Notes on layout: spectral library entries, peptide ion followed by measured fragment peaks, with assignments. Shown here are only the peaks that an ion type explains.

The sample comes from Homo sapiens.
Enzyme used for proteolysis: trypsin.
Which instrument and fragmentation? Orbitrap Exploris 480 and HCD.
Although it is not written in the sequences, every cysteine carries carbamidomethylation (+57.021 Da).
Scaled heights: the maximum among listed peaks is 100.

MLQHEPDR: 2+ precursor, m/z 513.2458
158.093: 5 "y_1-NH3", 175.119: 97 "y_1", 185.092: 7 "internal-PD-CO", 213.087: 19 "internal-PD", 217.138: 87 "a_2",
239.114: 5 "internal-HE-CO", 242.150: 8 "internal-LQ", 245.132: 18 "b_2", 249.099: 20 "internal-HE-H2O", 266.126: 4 "internal-QH",
267.110: 16 "internal-HE", 327.154: 37 "y_5^2+", 342.130: 8 "internal-EPD", 370.173: 6 "y_3-NH3", 373.191: 9 "b_3",
382.179: 49 "y_6-H2O^2+", 382.671: 47 "y_6-NH3^2+", 387.199: 72 "y_3", 391.184: 13 "y_6^2+", 447.726: 20 "y_7^2+",
479.191: 3 "internal-HEPD", 482.255: 6 "a_4", 498.229: 10 "y_4-H2O", 508.251: 3 "internal-LQHE", 510.251: 7 "b_4",
516.242: 47 "y_4", 611.297: 4 "a_5", 636.276: 3 "y_5-NH3", 639.294: 13 "b_5", 653.301: 100 "y_5",
763.349: 9 "y_6-H2O", 764.335: 26 "y_6-NH3", 781.360: 66 "y_6", 894.447: 17 "y_7"
Certainty: secure

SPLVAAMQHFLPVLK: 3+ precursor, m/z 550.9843
120.081: 81 "imm(F)", 129.102: 72 "y_1-H2O", 130.086: 48 "y_1-NH3", 147.113: 74 "y_1", 157.097: 100 "a_2",
185.092: 80 "b_2", 242.150: 19 "internal-VAA", 242.186: 7 "y_2-H2O", 260.197: 55 "y_2", 274.122: 7 "internal-AAM",
280.166: 12 "b_3-H2O", 298.176: 50 "b_3", 310.213: 13 "internal-PLV", 427.269: 11 "y_7^2+", 452.288: 11 "internal-PLVAA",
456.318: 61 "y_4", 491.298: 7 "y_8^2+", 521.973: 7 "y_14^3+", 556.814: 10 "y_9^2+", 569.401: 12 "y_5",
592.338: 24 "y_10^2+", 627.855: 52 "y_11^2+", 677.388: 57 "y_12^2+", 716.471: 32 "y_6", 733.931: 19 "y_13^2+",
734.431: 19 "y_13^2+ M+1", 853.526: 39 "y_7", 964.560: 10 "y_8-NH3", 981.589: 13 "y_8", 1112.626: 9 "y_9",
1113.629: 9 "y_9 M+1", 1254.699: 8 "y_11"
Certainty: secure